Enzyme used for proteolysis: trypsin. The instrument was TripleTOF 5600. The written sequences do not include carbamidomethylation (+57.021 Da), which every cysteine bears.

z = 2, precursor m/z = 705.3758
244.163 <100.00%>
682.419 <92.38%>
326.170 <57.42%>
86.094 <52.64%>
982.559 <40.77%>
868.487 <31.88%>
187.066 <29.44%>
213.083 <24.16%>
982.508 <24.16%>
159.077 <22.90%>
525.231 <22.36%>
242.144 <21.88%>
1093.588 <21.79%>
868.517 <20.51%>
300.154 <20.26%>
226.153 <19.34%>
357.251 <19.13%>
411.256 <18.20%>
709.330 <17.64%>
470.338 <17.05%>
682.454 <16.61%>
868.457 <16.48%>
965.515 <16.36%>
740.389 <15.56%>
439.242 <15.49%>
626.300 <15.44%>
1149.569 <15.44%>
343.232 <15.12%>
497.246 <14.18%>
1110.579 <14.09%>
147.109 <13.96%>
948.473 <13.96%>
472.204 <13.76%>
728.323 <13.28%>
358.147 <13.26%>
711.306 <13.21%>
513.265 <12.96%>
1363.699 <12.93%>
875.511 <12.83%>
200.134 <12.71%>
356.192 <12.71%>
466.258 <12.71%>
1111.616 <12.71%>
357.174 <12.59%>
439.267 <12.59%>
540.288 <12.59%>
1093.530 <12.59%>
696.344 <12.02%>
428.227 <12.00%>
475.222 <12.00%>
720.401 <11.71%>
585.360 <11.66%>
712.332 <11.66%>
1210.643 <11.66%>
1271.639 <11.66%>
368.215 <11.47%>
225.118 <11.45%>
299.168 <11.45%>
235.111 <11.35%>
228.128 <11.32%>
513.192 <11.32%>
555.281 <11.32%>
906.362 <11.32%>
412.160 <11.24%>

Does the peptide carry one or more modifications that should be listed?
No modification to report.

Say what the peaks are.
{"244.163": "y2", "357.251": "y3", "470.338": "y4", "585.360": "y5", "682.419": "y6", "868.487": "y7", "1110.579": "y9", "300.154": "b3", "728.323": "b6", "226.153": "y2-H2O", "965.515": "y8-NH3", "1093.588": "y9-NH3", "525.231": "b5-NH3", "711.306": "b6-NH3", "1149.569": "b10-NH3", "159.077": "a2", "326.170": "int PDL", "356.192": "int LQN", "86.094": "imm L/I"}

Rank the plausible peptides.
{"GELQNWPDLLPK": "confident, 99%"}